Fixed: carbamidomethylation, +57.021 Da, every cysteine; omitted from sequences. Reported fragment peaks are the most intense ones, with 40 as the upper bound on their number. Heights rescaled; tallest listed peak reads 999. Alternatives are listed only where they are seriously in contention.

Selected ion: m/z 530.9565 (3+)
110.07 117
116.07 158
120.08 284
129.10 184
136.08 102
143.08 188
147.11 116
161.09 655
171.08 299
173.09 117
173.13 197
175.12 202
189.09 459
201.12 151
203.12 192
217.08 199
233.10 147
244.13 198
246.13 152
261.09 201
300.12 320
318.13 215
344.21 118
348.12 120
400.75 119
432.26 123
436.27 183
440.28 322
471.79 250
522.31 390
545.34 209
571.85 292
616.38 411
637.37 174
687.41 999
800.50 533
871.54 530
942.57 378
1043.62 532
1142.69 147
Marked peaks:
143.08: internal-AA
161.09: a2
171.08: b2-H2O
173.09: internal-TA
173.13: internal-VT-CO
175.12: y1
189.09: b2
201.12: internal-VT
217.08: internal-SE
233.10: internal-EM-CO
244.13: internal-TAA
261.09: internal-EM
300.12: b3-H2O
318.13: b3
344.21: y6++
348.12: internal-SEM
400.75: y7++
432.26: y3
436.27: y8++
471.79: y9++
522.31: y10++
545.34: y4
571.85: y11++
616.38: y5
637.37: y12++
687.41: y6
800.50: y7
871.54: y8
942.57: y9
1043.62: y10
1142.69: y11
Best match: TSEMVTAAIAALKER
Assignment confidence: secure
Modified residues: none
Share of listed intensity explained: 85%
Bond coverage: 12 of 14
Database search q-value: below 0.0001
Source protein: H15 domain-containing protein (100120749, A0A7M7GBZ1)
Location: 45-59
Species: Nasonia vitripennis
Order not shown by the fragments: T1-S2, K13-E14

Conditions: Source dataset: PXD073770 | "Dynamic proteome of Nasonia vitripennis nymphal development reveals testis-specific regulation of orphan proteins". This sample is of Nasonia vitripennis origin. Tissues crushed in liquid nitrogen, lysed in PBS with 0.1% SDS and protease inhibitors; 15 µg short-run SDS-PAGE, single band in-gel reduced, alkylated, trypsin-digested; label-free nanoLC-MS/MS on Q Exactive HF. Peptides were generated by digestion with trypsin. The peptides were measured on Q Exactive HF.